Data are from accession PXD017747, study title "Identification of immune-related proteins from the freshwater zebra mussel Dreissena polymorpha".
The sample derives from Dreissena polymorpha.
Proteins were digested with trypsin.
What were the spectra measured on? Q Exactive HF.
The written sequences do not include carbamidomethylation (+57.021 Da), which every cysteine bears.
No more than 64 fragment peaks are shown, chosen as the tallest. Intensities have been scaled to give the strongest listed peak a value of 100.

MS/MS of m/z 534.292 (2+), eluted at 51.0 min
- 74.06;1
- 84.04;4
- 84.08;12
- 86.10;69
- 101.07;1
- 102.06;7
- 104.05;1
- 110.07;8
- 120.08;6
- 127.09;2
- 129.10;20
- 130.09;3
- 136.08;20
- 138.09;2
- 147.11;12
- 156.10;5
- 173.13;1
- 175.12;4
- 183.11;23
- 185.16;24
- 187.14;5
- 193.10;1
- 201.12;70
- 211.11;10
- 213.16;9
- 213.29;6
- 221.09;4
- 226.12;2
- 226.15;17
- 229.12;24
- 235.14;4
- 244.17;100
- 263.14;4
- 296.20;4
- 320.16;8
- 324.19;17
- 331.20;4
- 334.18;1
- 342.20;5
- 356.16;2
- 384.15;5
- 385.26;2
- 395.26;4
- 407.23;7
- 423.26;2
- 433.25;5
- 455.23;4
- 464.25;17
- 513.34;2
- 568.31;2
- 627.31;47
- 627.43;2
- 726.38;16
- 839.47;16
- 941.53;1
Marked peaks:
immonium E-H2O	84.04
immonium K-NH3	84.08
immonium L/I	86.10
a1	102.06
y1-H2O	129.10
y1-NH3	130.09
immonium Y	136.08
y1	147.11
VL-CO internal	185.16
YG-CO internal	193.10
a2	201.12
b2-H2O	211.11
VL internal	213.16
YG internal	221.09
y2-H2O	226.15
b2	229.12
VY-CO internal	235.14
y2	244.17
VY internal	263.14
VYG internal	320.16
b3-H2O	324.19
b3	342.20
YGY internal	384.15
y3	407.23
b4-H2O	423.26
LVYG internal	433.25
y4	464.25
y5	627.31
y6	726.38
y7	839.47
What it could be:
1. EVLVYGYPK | very strong, 99%
Molecular formula: C52H78N10O14
Calculated mass: 1066.5699 Da
Intensity explained: 86%
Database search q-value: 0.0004
Measured neutral mass: 1066.569 Da
Stretches of unproven order: E1-V2